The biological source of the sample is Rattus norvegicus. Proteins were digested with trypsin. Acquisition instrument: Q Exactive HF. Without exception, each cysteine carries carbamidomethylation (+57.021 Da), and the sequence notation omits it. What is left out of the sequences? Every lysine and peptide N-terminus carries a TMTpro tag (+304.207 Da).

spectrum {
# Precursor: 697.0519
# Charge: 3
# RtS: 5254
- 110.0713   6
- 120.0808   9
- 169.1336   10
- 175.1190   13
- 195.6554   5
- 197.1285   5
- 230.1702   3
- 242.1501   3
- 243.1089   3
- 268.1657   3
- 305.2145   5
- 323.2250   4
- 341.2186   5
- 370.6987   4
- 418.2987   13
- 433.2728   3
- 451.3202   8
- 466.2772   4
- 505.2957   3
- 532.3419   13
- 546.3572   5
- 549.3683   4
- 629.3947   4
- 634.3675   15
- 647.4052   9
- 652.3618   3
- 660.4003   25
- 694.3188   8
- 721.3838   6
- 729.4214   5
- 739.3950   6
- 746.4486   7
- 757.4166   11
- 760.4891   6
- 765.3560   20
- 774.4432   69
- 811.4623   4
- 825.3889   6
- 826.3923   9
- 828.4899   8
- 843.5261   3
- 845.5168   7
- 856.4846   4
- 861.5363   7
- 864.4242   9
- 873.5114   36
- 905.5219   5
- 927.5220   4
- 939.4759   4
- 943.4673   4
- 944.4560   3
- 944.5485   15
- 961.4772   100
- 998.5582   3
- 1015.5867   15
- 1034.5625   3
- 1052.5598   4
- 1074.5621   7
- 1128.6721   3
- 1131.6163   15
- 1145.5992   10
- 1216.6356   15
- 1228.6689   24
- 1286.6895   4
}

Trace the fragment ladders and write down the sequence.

Charge 3+ and m/z 697.0519 put the neutral mass of the precursor at 2088.134 Da.

y ions in order from the C-terminus, measured from water plus a proton (19.018):
y1 175.1190: +156.1012 = R
y ion 694.3188: +519.1998 = an unresolved gap
y ion 765.3560: +71.0372 = A
y ion 864.4242: +99.0682 = V
y ion 961.4772: +97.0530 = P
y ion 1074.5621: +113.0849 = L/I
y ion 1145.5992: +71.0371 = A
y ion 1216.6356: +71.0364 = A
Delta mass, final y ion to intact peptide (MH+): 872.51 = an unresolved gap

b series from the N-terminal end, starting value H+ (1.007):
b1 418.2987: +417.2914 = L/I with the terminal +304.21
b2 532.3419: +114.0432 = N
b3 660.4003: +128.0584 = Q
b4 774.4432: +114.0429 = N
b5 873.5114: +99.0682 = V
b6 944.5485: +71.0371 = A
b7 1015.5867: +71.0382 = A
b8 1128.6721: +113.0854 = L/I

So far the sequence reads LNQNVAALPVA(519.1998 Da)R, with masses in place of the unread parts. L stands for leucine or isoleucine, which have the same mass.

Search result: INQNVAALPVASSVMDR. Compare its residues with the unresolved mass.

519.1998 Da is SSVMD, whose residues add up to 519.200.
Calculated mass 2088.132 Da; observed 2088.134 Da.

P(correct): 0.99
Marked peaks: 175.1190 [y1] | 694.3188 [y6] | 765.3560 [y7] | 864.4242 [y8] | 961.4772 [y9] | 1074.5621 [y10] | 1145.5992 [y11] | 1216.6356 [y12] | 418.2987 [b1] | 532.3419 [b2] | 660.4003 [b3] | 774.4432 [b4] | 873.5114 [b5] | 944.5485 [b6] | 1015.5867 [b7] | 1128.6721 [b8] | 943.4673 [y9-18] | 944.4560 [y9-17] | 757.4166 [b4-17] | 856.4846 [b5-17] | 927.5220 [b6-17] | 998.5582 [b7-17] | 746.4486 [a4] | 845.5168 [a5] | 169.1336 [internal PV-28] | 197.1285 [internal PV] | 242.1501 [internal VAA] | 243.1089 [internal NQ] | 268.1657 [internal PVA] | 305.2145 [cleaved tag]